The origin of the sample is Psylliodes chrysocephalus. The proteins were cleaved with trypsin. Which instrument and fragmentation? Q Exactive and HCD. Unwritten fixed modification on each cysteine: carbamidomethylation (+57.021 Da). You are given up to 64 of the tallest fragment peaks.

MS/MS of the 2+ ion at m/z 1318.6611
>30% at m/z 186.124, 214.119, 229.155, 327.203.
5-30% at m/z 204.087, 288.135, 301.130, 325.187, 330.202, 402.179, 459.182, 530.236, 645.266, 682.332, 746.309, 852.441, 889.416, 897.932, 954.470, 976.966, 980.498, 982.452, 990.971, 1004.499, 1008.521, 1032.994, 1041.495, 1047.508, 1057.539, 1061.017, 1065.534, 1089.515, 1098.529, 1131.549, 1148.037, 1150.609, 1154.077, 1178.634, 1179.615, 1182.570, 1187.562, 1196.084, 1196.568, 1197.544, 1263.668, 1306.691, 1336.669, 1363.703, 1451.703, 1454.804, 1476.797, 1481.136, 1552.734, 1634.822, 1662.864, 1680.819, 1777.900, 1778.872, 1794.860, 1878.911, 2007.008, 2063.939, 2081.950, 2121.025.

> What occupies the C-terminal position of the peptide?
L/I, that is, leucine or isoleucine.

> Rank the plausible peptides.
NVLPVQGYHGIQGLWDTQNWTPL 99%

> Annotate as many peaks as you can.
186.124 is a2, 214.119 is b2, 229.155 is y2, 288.135 is int. WT, 301.130 is int. YH, 325.187 is int. PVQ, 327.203 is b3, 330.202 is y3, 402.179 is int. NWT, 459.182 is int. DTQN, 530.236 is int. TQNW, 682.332 is int. PVQGYH, 1008.521 is b9, 1098.529 is y19-NH3^2, 1154.077 is b20^2, 1178.634 is b11, 1196.084 is b21-NH3^2, 1306.691 is b12, 1363.703 is b13, 1476.797 is b14, 1662.864 is b15, 1777.900 is b16, 2007.008 is b18

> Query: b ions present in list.
b2, b3, b9, b11, b12, b13, b14, b15, b16, b18 and b20.